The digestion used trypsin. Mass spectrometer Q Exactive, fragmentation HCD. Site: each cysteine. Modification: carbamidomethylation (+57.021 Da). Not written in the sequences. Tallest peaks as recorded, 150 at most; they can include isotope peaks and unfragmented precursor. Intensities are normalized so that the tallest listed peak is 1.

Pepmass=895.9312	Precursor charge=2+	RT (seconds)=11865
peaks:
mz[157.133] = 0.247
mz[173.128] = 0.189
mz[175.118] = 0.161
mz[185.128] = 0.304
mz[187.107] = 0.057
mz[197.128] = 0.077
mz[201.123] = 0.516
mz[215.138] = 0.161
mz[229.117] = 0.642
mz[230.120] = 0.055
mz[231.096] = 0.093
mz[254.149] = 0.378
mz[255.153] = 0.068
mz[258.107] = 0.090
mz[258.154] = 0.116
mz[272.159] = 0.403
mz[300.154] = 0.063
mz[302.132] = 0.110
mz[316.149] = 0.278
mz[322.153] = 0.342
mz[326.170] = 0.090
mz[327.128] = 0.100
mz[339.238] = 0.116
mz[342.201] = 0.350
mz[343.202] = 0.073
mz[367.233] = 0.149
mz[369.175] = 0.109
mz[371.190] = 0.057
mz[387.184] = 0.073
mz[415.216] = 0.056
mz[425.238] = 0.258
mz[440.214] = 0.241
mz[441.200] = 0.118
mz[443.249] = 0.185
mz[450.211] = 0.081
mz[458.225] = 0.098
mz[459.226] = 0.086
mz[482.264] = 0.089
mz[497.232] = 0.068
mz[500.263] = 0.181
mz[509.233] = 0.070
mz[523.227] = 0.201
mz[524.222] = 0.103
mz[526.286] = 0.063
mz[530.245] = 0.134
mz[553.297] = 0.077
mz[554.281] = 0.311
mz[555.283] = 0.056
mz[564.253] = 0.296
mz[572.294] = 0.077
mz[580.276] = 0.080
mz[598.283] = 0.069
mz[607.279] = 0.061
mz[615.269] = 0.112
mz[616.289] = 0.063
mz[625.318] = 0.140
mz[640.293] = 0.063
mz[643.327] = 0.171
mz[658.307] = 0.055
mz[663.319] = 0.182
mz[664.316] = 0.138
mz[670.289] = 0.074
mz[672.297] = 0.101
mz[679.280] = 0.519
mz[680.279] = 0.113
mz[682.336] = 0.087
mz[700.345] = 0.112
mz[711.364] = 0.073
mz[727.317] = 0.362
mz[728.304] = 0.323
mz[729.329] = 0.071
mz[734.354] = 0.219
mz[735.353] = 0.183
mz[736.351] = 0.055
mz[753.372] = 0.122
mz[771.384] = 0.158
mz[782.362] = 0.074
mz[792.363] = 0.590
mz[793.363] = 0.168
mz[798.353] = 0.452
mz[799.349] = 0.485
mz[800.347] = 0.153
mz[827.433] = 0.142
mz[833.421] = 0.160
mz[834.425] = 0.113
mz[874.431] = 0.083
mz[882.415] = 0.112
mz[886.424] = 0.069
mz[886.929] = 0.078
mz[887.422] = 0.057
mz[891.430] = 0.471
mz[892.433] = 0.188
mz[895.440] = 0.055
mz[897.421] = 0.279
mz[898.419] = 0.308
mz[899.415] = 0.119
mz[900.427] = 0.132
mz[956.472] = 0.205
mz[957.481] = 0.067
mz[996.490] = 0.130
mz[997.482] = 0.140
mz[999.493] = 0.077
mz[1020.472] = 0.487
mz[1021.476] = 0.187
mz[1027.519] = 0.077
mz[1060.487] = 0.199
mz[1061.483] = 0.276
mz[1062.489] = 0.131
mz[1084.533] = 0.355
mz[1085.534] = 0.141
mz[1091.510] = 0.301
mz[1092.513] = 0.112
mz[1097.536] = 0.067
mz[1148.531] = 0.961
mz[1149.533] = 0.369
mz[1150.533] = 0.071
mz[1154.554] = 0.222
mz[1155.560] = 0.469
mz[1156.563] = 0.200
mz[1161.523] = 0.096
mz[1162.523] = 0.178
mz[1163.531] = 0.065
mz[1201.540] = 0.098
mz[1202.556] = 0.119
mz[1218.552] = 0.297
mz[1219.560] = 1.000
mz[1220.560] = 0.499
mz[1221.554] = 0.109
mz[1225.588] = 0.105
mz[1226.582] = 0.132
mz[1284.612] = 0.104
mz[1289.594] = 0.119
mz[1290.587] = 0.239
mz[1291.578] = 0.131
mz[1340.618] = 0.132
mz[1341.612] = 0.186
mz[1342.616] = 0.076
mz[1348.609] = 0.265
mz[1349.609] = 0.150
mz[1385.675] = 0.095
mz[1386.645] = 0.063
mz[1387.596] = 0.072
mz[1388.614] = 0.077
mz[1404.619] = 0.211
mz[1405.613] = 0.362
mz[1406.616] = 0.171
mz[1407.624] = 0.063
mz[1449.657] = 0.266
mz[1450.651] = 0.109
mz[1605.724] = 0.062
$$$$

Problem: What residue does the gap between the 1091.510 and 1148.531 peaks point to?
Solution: Gap of 57.021 observed, consistent with residue mass 57.021 for glycine (G).

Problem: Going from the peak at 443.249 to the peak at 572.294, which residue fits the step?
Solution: Spacing 129.045 -> glutamate (E), residue mass 129.043.

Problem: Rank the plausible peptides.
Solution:
1. DILTEAGAEVLDNQM[Oxidation]R	very strong, 99%

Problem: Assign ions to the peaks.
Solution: 175.118 y1, 322.153 y2, 450.211 y3, 564.253 y4, 679.280 y5, 792.363 y6, 891.430 y7, 1020.472 y8, 1091.510 y9, 1148.531 y10, 1219.560 y11, 1348.609 y12, 1449.657 y13, 229.117 b2, 342.201 b3, 443.249 b4, 572.294 b5, 643.327 b6, 700.345 b7, 771.384 b8, 900.427 b9, 999.493 b10, 258.154 y2-CH4SO, 827.433 y7-CH4SO, 956.472 y8-CH4SO, 1027.519 y9-CH4SO, 1084.533 y10-CH4SO, 1284.612 y12-CH4SO, 425.238 b4-H2O, 554.281 b5-H2O, 625.318 b6-H2O, 682.336 b7-H2O, 753.372 b8-H2O, 882.415 b9-H2O, 201.123 a2, 197.128 internal LT-H2O, 215.138 internal LT, 231.096 internal TE, 258.107 internal EAG, 300.154 internal AEV, 302.132 internal TEA, 415.216 internal LTEA, 230.120 b2 M+1, 343.202 b3 M+1, 555.283 b5-H2O M+1, 680.279 y5 M+1, 793.363 y6 M+1, 957.481 y8-CH4SO M+1, 1021.476 y8 M+1, 1085.534 y10-CH4SO M+1, 1092.513 y9 M+1, 1149.533 y10 M+1, 1150.533 y10 M+2, 1220.560 y11 M+1, 1221.554 y11 M+2, 1349.609 y12 M+1, 1450.651 y13 M+1
Probable co-eluting peptide: ALSIDAGTYVAGFSNM[Oxidation]R (2+, m/z 894.93): 185.128 b2, 272.159 b3, 523.227 y4, 727.317 y6, 798.353 y7, 892.433 b9, 897.421 y8, 1060.487 y9, 1161.523 y10, 1218.552 y11, 1289.594 y12, 1404.619 y13